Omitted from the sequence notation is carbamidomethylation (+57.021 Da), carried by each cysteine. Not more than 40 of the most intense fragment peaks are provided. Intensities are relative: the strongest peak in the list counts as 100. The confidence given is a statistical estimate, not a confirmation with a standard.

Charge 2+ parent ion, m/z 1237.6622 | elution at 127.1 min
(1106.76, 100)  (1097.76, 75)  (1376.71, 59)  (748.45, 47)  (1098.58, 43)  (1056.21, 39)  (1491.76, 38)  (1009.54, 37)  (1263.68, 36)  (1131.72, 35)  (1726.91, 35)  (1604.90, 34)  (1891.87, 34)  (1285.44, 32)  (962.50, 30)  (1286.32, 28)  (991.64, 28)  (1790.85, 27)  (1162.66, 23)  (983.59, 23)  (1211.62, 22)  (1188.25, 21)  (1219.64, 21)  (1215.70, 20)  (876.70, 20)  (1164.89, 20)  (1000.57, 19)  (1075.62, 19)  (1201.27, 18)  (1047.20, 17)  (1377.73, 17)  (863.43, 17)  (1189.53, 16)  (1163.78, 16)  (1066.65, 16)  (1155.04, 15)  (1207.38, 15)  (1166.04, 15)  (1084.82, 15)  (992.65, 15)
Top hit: VINQKTGEIN(+0.98)ITSIVDREVTPF
ID confidence: 0.98
Calculated monoisotopic mass: 2473.3064 Da
Precursor error: +1.4 ppm
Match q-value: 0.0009
From protein: Desmoglein-1 (DSG1, Q02413)
Position in protein: 101-122
Taxon: Homo sapiens
Measured neutral mass: 2473.310 Da
Peak identities: b20++ (1106.76); y12 (1376.71); y6 (748.45); b19++ (1056.21); y13 (1491.76); y11 (1263.68); y20++ (1131.72); b16 (1726.91); y14 (1604.90); y17 (1891.87); y8 (962.50); y16 (1790.85); y10 (1162.66); b9 (983.59); b11 (1211.62); y21++ (1188.25); y9 (1075.62); y12 isotope (1377.73); y7 (863.43); y10 isotope (1163.78); b21++ (1155.04)

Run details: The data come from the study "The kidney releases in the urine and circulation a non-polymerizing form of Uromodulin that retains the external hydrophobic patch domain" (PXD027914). This one is from Homo sapiens. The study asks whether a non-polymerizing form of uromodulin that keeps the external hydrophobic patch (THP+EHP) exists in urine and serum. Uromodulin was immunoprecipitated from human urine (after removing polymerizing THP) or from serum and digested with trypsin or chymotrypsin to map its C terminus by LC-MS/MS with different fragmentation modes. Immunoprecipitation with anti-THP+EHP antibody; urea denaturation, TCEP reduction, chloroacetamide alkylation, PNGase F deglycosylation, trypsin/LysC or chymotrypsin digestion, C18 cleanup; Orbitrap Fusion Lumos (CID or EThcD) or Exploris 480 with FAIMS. The digesting enzyme was chymotrypsin. Dissociation method: CID. MS2 resolution: low (0.5 m/z tolerance).